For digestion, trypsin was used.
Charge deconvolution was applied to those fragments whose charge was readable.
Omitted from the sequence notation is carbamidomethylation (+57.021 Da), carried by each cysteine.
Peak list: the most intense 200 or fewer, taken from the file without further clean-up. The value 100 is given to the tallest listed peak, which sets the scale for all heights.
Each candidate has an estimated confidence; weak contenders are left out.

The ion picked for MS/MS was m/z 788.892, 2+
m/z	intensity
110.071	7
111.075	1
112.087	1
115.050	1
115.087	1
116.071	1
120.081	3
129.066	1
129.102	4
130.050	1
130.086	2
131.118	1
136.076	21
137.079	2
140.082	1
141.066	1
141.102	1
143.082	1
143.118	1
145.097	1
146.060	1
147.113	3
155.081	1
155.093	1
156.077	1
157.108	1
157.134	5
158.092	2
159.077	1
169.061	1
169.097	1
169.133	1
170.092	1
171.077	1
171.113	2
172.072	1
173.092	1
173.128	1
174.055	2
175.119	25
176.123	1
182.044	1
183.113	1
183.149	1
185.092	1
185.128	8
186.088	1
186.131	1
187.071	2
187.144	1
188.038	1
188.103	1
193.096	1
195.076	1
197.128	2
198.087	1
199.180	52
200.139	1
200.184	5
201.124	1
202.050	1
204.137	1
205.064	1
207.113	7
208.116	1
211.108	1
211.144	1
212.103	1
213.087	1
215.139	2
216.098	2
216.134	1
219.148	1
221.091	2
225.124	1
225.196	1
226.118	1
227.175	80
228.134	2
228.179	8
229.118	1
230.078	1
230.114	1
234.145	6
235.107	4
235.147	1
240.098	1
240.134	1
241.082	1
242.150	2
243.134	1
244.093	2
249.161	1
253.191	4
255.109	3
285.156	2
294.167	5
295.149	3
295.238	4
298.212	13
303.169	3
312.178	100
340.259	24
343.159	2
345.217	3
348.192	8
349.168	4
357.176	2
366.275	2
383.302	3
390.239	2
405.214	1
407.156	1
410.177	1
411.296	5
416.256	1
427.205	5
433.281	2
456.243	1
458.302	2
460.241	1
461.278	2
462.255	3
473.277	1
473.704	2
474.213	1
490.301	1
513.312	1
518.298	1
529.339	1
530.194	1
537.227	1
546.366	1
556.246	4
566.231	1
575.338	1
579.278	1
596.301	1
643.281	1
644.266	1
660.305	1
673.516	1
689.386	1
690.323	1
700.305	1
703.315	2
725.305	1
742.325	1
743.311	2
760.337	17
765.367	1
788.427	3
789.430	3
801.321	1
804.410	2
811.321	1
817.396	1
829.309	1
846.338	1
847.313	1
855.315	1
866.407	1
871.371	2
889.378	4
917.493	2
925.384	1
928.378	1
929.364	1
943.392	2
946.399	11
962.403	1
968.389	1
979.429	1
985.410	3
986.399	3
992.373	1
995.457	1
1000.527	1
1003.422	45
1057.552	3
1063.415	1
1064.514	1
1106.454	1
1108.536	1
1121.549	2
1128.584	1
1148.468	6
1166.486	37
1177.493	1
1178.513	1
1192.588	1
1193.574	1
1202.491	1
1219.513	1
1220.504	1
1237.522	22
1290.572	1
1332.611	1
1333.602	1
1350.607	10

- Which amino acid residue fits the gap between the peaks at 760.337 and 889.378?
  Peak-to-peak difference 129.041; matches glutamate (E), residue mass 129.043.

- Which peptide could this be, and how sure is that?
  - LLLAYGGEGFEDHR - very strong

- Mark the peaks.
    175.119 y1
  312.178 y2
  427.205 y3
  556.246 y4
  703.315 y5
  760.337 y6
  889.378 y7
  946.399 y8
  473.704 y8++
  1003.422 y9
  1166.486 y10
  1237.522 y11
  1350.607 y12
  227.175 b2
  340.259 b3
  411.296 b4
  157.108 y1-H2O
  158.092 y1-NH3
  294.167 y2-H2O
  295.149 y2-NH3
  410.177 y3-NH3
  742.325 y6-H2O
  743.311 y6-NH3
  871.371 y7-H2O
  985.410 y9-H2O
  986.399 y9-NH3
  1148.468 y10-H2O
  1219.513 y11-H2O
  199.180 a2
  383.302 a4
  115.050 internal GG
  157.134 internal LA-CO
  159.077 internal GE-CO
  169.061 internal GE-H2O
  185.128 internal LA
  187.071 internal GE
  193.096 internal YG-CO
  207.113 internal AY-CO
  221.091 internal YG
  235.107 internal AY
  244.093 internal GGE
  298.212 internal LLA
  348.192 internal LAY
  405.214 internal LAYG
  407.156 internal YGGE
  461.278 internal LLAY
  110.071 imm H
  112.087 imm R-NH3
  120.081 imm F
  136.076 imm Y
  111.075 imm H iso1
  137.079 imm Y iso1
  176.123 y1 iso1
  186.131 internal LA iso1
  200.184 a2 iso1
  208.116 internal AY-CO iso1
  228.179 b2 iso1

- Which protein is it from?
  glutathione transferase (LOC118271633, A0A9R0DLW5, Spodoptera frugiperda), residues 20 to 33 (not unique: other genes encoding it, 5).